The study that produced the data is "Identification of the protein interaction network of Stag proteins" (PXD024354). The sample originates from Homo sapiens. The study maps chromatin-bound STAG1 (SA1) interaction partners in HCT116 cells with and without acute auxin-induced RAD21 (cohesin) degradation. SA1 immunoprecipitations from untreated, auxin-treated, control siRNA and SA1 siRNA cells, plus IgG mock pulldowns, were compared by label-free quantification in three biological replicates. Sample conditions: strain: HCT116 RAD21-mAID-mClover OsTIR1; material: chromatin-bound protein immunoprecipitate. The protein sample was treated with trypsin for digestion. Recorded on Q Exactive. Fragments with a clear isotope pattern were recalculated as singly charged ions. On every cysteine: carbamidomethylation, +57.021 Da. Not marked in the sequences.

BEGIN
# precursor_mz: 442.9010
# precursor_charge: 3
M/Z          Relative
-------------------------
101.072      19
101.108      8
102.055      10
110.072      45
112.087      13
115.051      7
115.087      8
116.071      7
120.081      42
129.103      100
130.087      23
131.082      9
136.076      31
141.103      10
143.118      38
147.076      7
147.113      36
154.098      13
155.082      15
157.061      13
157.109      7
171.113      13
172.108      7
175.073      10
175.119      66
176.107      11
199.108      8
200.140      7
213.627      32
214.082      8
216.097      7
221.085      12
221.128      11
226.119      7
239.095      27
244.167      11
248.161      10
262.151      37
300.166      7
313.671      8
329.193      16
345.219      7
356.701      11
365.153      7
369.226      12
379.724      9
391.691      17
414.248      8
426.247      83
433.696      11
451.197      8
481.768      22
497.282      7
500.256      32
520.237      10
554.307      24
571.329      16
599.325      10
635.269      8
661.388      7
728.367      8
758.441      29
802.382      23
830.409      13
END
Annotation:
175.119  y1+
329.193  y3+
426.247  y4+
213.627  y4++
497.282  y5+
554.307  y6+
728.367  y8+
500.256  b5+
599.325  b6+
300.166  b6++
830.409  b9+
157.109  y1-H2O+
571.329  a6+
216.097  internal SGA
226.119  internal GAP
101.072  immonium Q
112.087  immonium R-NH3
Match: RSQAGVSSGAPPGR (99%)
Modifications: none
Chemical formula: C53H91N21O19
Monoisotopic mass: 1325.6800 Da
Precursor error: +0.9 ppm
Matched intensity: 32%
Backbone bonds with an ion: 7 of 13
Protein: Nuclear mitotic apparatus protein 1 (NUMA1, Q14980)
Protein's organism: Homo sapiens
Measured neutral mass: 1325.681 Da